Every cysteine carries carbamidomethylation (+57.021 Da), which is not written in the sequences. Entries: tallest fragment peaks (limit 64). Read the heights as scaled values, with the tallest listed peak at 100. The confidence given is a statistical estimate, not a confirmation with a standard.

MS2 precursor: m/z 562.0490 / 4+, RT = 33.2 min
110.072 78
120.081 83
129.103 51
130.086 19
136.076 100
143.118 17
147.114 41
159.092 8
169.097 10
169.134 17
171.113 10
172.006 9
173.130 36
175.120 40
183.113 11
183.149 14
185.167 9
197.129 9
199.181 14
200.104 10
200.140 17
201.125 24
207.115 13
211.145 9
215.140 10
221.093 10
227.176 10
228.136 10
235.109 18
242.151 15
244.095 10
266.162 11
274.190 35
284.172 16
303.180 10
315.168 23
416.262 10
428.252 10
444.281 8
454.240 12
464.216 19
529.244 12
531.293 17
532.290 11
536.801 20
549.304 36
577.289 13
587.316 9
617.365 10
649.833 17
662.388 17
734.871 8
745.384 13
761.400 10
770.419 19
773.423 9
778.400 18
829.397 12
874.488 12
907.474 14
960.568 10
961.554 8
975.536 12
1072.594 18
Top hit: YTAQLLSGLDYLHSNSVVHK - 90%
Molecular formula: C101H157N27O31; Calculated monoisotopic mass: 2244.1539 Da; Mass error: +5.8 ppm; Intensity explained: 40%; Bonds covered: 9 of 19; Species: Homo sapiens; Precursor neutral mass: 2244.167 Da; Residues the ladder does not order: Y1-Q4, G8-L9, D10-L12, S14-V18
Fragment matches: y1 = 147.11, y2 = 284.17, y7 = 770.42, y8 = 907.47, y8 2+ = 454.24, y11 2+ = 649.83, y13 2+ = 734.87, y14 2+ = 778.40, b4 = 464.22, b5 = 577.29, y1-H2O = 129.10, y1-NH3 = 130.09, y2-H2O = 266.16, a5 = 549.30, internal-DYLH = 529.24, Imm-H = 110.07, Imm-Y = 136.08

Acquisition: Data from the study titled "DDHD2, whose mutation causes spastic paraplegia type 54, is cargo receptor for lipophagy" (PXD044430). This sample is of Homo sapiens origin. Recorded for this sample: strain: 293T; material: cell lysate; genotype: FLAG-DDHD2 overexpression; treatment: oleic acid; extract: anti-FLAG immunoprecipitation. Protease for the digest: trypsin. The instrument in this experiment was Orbitrap Fusion Lumos; ions were fragmented by HCD.